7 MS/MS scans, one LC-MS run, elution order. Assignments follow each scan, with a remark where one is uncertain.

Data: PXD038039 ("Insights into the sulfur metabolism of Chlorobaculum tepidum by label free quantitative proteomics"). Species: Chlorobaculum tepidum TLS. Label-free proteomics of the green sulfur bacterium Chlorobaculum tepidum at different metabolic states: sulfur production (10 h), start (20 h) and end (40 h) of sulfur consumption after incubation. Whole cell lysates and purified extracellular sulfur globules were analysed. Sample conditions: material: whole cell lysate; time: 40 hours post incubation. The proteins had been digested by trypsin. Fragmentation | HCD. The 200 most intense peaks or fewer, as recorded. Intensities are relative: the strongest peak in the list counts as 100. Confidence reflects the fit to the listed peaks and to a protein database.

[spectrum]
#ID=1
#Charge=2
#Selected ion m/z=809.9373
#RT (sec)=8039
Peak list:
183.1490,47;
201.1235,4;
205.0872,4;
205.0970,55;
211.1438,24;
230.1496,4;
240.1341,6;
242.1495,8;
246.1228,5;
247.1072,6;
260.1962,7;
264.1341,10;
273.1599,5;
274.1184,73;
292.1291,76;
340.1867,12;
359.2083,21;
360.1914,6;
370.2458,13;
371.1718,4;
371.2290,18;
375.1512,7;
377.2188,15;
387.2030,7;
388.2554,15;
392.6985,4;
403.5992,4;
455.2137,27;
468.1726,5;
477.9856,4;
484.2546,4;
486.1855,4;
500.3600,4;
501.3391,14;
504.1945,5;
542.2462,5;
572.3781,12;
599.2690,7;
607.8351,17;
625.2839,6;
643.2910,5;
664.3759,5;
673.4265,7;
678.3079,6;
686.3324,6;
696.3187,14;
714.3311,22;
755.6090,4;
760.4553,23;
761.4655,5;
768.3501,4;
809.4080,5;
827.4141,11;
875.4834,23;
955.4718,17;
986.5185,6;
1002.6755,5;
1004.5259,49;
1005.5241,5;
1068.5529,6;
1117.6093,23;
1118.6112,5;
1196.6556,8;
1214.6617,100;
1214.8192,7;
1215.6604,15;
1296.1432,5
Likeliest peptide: FGSLPIEDSTAIQIK 99%
Fragment annotation: 183.1490 -> internal LP-CO | 201.1235 -> internal SL | 205.0970 -> b2 | 211.1438 -> internal LP | 242.1495 -> internal IQ | 260.1962 -> y2 | 264.1341 -> a3 | 274.1184 -> b3-H2O | 292.1291 -> b3 | 340.1867 -> internal PIE | 370.2458 -> y3-H2O | 371.2290 -> y3-NH3 | 375.1512 -> internal DSTA | 387.2030 -> b4-H2O | 388.2554 -> y3 | 455.2137 -> internal PIED | 484.2546 -> b5-H2O | 501.3391 -> y4 | 542.2462 -> internal PIEDS | 572.3781 -> y5 | 607.8351 -> y11 2+ | 643.2910 -> internal PIEDST | 664.3759 -> y12 2+ | 673.4265 -> y6 | 760.4553 -> y7 | 761.4655 -> y7 M+1 | 875.4834 -> y8 | 986.5185 -> y9-H2O | 1004.5259 -> y9 | 1005.5241 -> y9 M+1 | 1117.6093 -> y10 | 1118.6112 -> y10 M+1 | 1196.6556 -> y11-H2O | 1214.6617 -> y11 | 1215.6604 -> y11 M+1

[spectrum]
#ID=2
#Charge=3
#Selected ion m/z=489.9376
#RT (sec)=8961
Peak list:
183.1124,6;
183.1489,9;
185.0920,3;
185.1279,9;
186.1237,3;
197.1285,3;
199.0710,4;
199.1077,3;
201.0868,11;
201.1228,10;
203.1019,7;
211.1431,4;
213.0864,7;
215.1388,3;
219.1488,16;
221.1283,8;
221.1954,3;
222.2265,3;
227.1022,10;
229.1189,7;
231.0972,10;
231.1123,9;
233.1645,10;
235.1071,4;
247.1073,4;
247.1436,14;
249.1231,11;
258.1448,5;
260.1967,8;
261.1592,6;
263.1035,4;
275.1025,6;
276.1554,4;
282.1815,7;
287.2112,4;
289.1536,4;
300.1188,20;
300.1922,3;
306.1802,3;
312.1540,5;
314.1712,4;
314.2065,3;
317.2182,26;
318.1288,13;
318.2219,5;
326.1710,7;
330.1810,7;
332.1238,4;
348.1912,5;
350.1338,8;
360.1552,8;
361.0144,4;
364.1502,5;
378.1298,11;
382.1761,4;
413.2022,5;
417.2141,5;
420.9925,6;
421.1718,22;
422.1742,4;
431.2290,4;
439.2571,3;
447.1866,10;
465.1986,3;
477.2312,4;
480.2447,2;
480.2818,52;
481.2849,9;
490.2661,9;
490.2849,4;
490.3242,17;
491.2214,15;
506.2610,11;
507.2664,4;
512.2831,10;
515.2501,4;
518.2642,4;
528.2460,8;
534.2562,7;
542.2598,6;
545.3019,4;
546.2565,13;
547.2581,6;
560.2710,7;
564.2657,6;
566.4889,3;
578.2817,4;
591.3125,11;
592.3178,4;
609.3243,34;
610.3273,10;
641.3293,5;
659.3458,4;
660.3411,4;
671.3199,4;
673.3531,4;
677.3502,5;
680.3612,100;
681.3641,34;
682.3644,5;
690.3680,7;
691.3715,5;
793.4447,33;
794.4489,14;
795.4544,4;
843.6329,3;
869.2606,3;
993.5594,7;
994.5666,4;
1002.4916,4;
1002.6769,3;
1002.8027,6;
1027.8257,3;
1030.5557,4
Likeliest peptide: LDPLPELAETIEK 85%
Fragment annotation: 201.1228 -> a2 | 229.1189 -> b2 | 258.1448 -> y2-H2O | 276.1554 -> y2 | 326.1710 -> b3 | 439.2571 -> b4 | 690.3680 -> y6 | 691.3715 -> y6 M+1
Likely co-fragmented peptide: VFTESLLAEYGIK (3+, m/z 490.60): 247.1436 -> b2 | 260.1967 -> y2 | 317.2182 -> y3 | 348.1912 -> b3 | 480.2818 -> y4 | 564.2657 -> b5 | 609.3243 -> y5 | 677.3502 -> b6 | 680.3612 -> y6 | 793.4447 -> y7 | 993.5594 -> y9

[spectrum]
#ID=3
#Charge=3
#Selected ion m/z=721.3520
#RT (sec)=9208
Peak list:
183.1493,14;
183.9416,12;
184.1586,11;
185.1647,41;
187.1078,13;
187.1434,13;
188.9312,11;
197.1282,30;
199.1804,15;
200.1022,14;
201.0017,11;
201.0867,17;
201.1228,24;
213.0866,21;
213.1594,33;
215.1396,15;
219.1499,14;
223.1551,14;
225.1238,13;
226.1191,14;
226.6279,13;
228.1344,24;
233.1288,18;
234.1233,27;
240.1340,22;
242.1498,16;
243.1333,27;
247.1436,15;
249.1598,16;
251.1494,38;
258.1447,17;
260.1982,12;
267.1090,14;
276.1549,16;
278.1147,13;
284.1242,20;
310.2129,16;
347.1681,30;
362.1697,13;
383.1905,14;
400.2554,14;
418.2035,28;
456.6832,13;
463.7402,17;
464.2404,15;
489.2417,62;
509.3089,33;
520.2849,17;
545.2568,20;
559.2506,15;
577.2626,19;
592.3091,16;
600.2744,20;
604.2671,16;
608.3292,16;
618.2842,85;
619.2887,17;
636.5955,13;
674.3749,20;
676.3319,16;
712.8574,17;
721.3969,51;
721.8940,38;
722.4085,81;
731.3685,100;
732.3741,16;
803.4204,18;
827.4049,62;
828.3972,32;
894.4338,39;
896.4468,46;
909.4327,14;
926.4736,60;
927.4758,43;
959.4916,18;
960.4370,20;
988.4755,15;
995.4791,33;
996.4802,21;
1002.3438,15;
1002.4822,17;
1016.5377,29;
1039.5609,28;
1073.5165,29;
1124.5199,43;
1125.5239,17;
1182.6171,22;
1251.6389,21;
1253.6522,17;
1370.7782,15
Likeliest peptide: [Gln->pyro-Glu]-QLLTHM[Oxidation]LADAEHELGDIEK 60%
Fragment annotation: 197.1282 -> a2 | 225.1238 -> b2 | 258.1447 -> y2-H2O | 276.1549 -> y2 | 310.2129 -> a3 | 674.3749 -> y6 | 803.4204 -> y7
Likely co-fragmented peptide: LHPYTSQVLETYLEAAGDR (3+, m/z 721.70): 251.1494 -> b2 | 347.1681 -> y3 | 418.2035 -> y4 | 489.2417 -> y5 | 618.2842 -> y6 | 731.3685 -> y7 | 827.4049 -> b7 | 894.4338 -> y8 | 926.4736 -> b8 | 995.4791 -> y9 | 1039.5609 -> b9 | 1124.5199 -> y10

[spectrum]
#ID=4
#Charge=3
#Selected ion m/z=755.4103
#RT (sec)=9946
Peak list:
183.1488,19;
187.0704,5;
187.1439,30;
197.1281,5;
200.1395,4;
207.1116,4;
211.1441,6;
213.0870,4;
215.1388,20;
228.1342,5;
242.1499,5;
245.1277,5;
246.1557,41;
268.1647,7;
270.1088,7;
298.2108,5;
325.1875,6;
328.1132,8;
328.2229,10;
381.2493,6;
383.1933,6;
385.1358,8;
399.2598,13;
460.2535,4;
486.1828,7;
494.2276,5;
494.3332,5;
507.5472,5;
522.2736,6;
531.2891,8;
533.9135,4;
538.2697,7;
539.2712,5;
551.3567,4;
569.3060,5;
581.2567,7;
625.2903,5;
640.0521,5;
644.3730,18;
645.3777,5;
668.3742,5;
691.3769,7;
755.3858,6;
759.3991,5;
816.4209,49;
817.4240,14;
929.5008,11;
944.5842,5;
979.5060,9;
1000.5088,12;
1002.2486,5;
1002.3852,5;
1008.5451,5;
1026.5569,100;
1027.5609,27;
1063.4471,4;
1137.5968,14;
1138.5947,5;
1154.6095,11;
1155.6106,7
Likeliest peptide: TILALGPDDTIQPIGDLAVDAR 99%
Fragment annotation: 183.1488 -> internal PI-CO | 187.0704 -> internal DA | 187.1439 -> a2 | 197.1281 -> b2-H2O | 211.1441 -> internal PI | 213.0870 -> internal PD | 215.1388 -> b2 | 242.1499 -> internal IQ | 246.1557 -> y2 | 268.1647 -> internal LGP | 270.1088 -> internal GPD | 298.2108 -> internal ILA | 328.1132 -> internal PDD | 328.2229 -> b3 | 381.2493 -> b4-H2O | 383.1933 -> internal LGPD | 385.1358 -> internal GPDD | 399.2598 -> b4 | 460.2535 -> y4 | 494.3332 -> b5-H2O | 531.2891 -> y5 | 551.3567 -> b6-H2O | 644.3730 -> y6 | 645.3777 -> y6 M+1 | 759.3991 -> y7 | 816.4209 -> y8 | 817.4240 -> y8 M+1 | 929.5008 -> y9 | 979.5060 -> b10-H2O | 1008.5451 -> y10-H2O | 1026.5569 -> y10 | 1027.5609 -> y10 M+1 | 1137.5968 -> y11-NH3 | 1138.5947 -> y11-NH3 M+1 | 1154.6095 -> y11 | 1155.6106 -> y11 M+1

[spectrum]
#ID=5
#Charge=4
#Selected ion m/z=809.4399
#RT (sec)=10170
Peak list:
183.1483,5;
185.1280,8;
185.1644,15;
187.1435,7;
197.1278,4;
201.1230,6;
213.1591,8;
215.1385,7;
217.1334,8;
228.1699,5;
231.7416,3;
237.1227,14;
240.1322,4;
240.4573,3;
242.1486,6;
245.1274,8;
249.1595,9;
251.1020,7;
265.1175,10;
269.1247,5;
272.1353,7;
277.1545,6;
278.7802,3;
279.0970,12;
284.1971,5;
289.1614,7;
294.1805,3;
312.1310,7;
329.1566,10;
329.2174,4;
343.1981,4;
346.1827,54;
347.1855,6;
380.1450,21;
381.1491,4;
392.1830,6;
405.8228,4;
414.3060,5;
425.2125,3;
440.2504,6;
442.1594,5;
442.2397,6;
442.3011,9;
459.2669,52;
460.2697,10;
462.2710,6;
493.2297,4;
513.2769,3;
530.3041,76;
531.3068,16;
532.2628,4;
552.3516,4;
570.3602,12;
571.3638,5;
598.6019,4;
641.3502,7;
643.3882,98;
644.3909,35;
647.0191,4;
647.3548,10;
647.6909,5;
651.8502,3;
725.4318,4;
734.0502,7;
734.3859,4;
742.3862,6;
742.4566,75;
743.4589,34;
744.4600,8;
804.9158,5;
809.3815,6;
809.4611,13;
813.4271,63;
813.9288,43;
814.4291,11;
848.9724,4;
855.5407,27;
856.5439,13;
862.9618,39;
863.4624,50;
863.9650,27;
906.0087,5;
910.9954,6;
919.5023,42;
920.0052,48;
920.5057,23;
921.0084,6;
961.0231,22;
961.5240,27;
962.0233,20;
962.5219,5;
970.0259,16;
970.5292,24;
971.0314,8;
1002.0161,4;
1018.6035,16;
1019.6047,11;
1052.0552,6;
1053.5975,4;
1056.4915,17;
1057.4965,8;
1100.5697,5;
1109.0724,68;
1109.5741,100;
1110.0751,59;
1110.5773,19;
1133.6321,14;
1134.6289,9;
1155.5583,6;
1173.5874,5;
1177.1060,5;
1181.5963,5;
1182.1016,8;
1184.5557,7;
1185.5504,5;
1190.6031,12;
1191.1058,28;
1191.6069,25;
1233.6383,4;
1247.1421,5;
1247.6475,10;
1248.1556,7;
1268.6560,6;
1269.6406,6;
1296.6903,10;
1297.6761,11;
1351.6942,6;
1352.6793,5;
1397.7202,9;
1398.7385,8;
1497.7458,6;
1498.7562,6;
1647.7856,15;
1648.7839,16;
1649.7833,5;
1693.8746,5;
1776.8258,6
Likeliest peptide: KVTIQPTERPGTTTDVLTYDYLVIALGNR 98%
Fragment annotation: 185.1280 -> internal IA | 185.1644 -> internal VL-CO | 187.1435 -> internal TI-CO | 197.1278 -> internal TI-H2O | 201.1230 -> internal VT | 213.1591 -> internal VL | 215.1385 -> internal TI | 228.1699 -> b2 | 237.1227 -> internal TY-CO | 242.1486 -> internal IQ | 249.1595 -> internal YL-CO | 251.1020 -> internal YD-CO | 265.1175 -> internal TY | 272.1353 -> y2-NH3 | 277.1545 -> internal YL | 279.0970 -> internal YD | 284.1971 -> internal VIA | 289.1614 -> y2 | 329.1566 -> y3-NH3 | 329.2174 -> b3 | 343.1981 -> internal TIQ | 346.1827 -> y3 | 347.1855 -> y3 M+1 | 380.1450 -> internal TYD | 381.1491 -> internal TYD M+1 | 392.1830 -> internal DYL | 414.3060 -> a4 | 440.2504 -> b8-H2O 2+ | 442.1594 -> internal YDY | 442.2397 -> y4-NH3 | 442.3011 -> b4 | 459.2669 -> y4 | 460.2697 -> y4 M+1 | 493.2297 -> internal LTYD | 513.2769 -> y5-NH3 | 530.3041 -> y5 | 531.3068 -> y5 M+1 | 552.3516 -> b5-H2O | 570.3602 -> b5 | 571.3638 -> b5 M+1 | 643.3882 -> y6 | 644.3909 -> y6 M+1 | 647.0191 -> b18 3+ | 725.4318 -> y7-NH3 | 742.4566 -> y7 | 743.4589 -> y7 M+1 | 744.4600 -> y7 M+2 | 804.9158 -> b15-NH3 2+ | 813.4271 -> b15 2+ | 813.9288 -> b15 2+ M+1 | 814.4291 -> b15 2+ M+2 | 855.5407 -> y8 | 856.5439 -> y8 M+1 | 862.9618 -> b16 2+ | 863.4624 -> b16 2+ M+1 | 863.9650 -> b16 2+ M+2 | 910.9954 -> b17-NH3 2+ | 919.5023 -> b17 2+ | 920.0052 -> b17 2+ M+1 | 920.5057 -> b17 2+ M+2 | 921.0084 -> b17 2+ M+3 | 961.0231 -> b18-H2O 2+ | 961.5240 -> b18-H2O 2+ M+1 | 962.0233 -> b18-H2O 2+ M+2 | 962.5219 -> b18-H2O 2+ M+3 | 970.0259 -> b18 2+ | 970.5292 -> b18 2+ M+1 | 971.0314 -> b18 2+ M+2 | 1018.6035 -> y9 | 1019.6047 -> y9 M+1 | 1053.5975 -> b9 | 1109.0724 -> b20 2+ | 1109.5741 -> b20 2+ M+1 | 1110.0751 -> b20 2+ M+2 | 1110.5773 -> b20 2+ M+3 | 1133.6321 -> y10 | 1134.6289 -> y10 M+1 | 1181.5963 -> b21-H2O 2+ | 1182.1016 -> b21-H2O 2+ M+1 | 1190.6031 -> b21 2+ | 1191.1058 -> b21 2+ M+1 | 1191.6069 -> b21 2+ M+2 | 1247.1421 -> b22 2+ | 1247.6475 -> b22 2+ M+1 | 1248.1556 -> b22 2+ M+2 | 1296.6903 -> y11

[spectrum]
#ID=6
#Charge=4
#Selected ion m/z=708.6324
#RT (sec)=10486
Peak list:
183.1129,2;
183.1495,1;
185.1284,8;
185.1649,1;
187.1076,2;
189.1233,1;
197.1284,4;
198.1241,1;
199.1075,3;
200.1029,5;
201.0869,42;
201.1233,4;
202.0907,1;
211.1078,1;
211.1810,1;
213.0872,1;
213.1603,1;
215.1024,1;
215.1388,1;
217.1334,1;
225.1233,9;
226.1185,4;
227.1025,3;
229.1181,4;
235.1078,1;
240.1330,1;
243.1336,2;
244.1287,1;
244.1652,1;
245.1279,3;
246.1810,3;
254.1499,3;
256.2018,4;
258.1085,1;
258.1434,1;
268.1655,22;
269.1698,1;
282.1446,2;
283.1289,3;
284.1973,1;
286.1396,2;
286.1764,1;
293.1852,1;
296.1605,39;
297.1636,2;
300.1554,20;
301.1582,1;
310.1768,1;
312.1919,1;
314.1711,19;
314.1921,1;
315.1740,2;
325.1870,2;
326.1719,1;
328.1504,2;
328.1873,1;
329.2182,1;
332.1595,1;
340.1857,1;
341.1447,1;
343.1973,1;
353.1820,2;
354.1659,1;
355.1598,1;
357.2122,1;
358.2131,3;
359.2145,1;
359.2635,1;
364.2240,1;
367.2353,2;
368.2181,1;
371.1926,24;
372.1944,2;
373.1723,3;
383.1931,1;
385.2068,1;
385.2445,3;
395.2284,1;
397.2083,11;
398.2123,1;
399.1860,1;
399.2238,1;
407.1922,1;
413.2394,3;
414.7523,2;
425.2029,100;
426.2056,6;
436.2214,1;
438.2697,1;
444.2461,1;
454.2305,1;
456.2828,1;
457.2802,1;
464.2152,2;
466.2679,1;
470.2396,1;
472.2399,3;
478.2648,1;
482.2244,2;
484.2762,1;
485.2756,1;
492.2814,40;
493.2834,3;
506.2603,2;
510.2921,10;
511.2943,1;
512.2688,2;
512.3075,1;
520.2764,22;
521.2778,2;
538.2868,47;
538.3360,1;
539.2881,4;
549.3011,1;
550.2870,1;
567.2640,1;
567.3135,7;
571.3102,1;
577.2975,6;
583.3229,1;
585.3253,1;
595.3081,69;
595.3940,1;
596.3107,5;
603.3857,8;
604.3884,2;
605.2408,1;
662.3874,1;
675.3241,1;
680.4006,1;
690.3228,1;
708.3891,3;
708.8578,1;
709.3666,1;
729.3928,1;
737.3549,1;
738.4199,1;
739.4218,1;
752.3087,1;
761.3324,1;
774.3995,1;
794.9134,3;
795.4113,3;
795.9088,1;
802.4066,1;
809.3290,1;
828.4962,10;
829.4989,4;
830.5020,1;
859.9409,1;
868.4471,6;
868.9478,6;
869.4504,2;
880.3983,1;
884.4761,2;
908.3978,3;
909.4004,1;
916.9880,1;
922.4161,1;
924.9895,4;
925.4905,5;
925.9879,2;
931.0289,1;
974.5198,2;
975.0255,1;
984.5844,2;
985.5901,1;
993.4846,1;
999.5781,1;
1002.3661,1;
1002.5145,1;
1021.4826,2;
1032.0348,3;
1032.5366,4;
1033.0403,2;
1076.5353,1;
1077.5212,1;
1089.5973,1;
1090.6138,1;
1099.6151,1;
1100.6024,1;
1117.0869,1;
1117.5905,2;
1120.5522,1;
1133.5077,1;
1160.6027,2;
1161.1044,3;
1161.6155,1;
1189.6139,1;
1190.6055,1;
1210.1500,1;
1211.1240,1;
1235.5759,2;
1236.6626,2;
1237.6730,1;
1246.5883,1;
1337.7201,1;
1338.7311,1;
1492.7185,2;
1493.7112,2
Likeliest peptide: LAEVVSGIDVIFGGHTHDGVPQPFIVK 99%
Fragment annotation: 185.1284 -> b2 | 246.1810 -> y2 | 286.1764 -> a3 | 296.1605 -> b3-H2O | 297.1636 -> b3-H2O M+1 | 314.1711 -> b3 | 315.1740 -> b3 M+1 | 359.2635 -> y3 | 385.2445 -> a4 | 395.2284 -> b4-H2O | 413.2394 -> b4 | 414.7523 -> y7 2+ | 512.3075 -> b5 | 603.3857 -> y5 | 604.3884 -> y5 M+1 | 794.9134 -> y15 2+ | 795.4113 -> y15 2+ M+1 | 795.9088 -> y15 2+ M+2 | 828.4962 -> y7 | 829.4989 -> y7 M+1 | 830.5020 -> y7 M+2 | 859.9409 -> y16-NH3 2+ | 868.4471 -> y16 2+ | 868.9478 -> y16 2+ M+1 | 869.4504 -> y16 2+ M+2 | 884.4761 -> b9 | 924.9895 -> y17 2+ | 925.4905 -> y17 2+ M+1 | 925.9879 -> y17 2+ M+2 | 974.5198 -> y18 2+ | 975.0255 -> y18 2+ M+1 | 984.5844 -> y9 | 985.5901 -> y9 M+1 | 1002.5145 -> b20 2+ | 1032.0348 -> y19 2+ | 1032.5366 -> y19 2+ M+1 | 1033.0403 -> y19 2+ M+2 | 1099.6151 -> y10 | 1117.0869 -> y21 2+ | 1117.5905 -> y21 2+ M+1 | 1160.6027 -> y22 2+ | 1161.1044 -> y22 2+ M+1 | 1161.6155 -> y22 2+ M+2 | 1210.1500 -> y23 2+ | 1236.6626 -> y11 | 1237.6730 -> y11 M+1 | 1337.7201 -> y12 | 1338.7311 -> y12 M+1

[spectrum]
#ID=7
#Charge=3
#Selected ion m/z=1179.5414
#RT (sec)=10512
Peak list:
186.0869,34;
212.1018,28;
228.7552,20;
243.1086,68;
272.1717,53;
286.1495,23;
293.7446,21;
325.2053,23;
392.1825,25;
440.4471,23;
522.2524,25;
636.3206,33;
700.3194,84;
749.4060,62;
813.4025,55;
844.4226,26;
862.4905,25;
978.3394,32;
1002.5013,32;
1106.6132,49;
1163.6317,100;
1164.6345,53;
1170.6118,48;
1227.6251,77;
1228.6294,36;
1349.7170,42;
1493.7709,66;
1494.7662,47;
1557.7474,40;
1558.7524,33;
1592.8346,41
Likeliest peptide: GQGAYM[Oxidation]TDVDGNTYLDYVGSWGPFILGSM[Oxidation]HPR 90%
Fragment annotation: 186.0869 -> b2 | 243.1086 -> b3 | 272.1717 -> y2 | 392.1825 -> internal YLD | 636.3206 -> y6-CH4SO | 700.3194 -> y6 | 749.4060 -> y7-CH4SO | 813.4025 -> y7 | 862.4905 -> y8-CH4SO | 1106.6132 -> y10-CH4SO | 1163.6317 -> y11-CH4SO | 1164.6345 -> y11-CH4SO M+1 | 1170.6118 -> y10 | 1227.6251 -> y11 | 1228.6294 -> y11 M+1 | 1349.7170 -> y12-CH4SO | 1493.7709 -> y14-CH4SO | 1494.7662 -> y14-CH4SO M+1 | 1592.8346 -> y15-CH4SO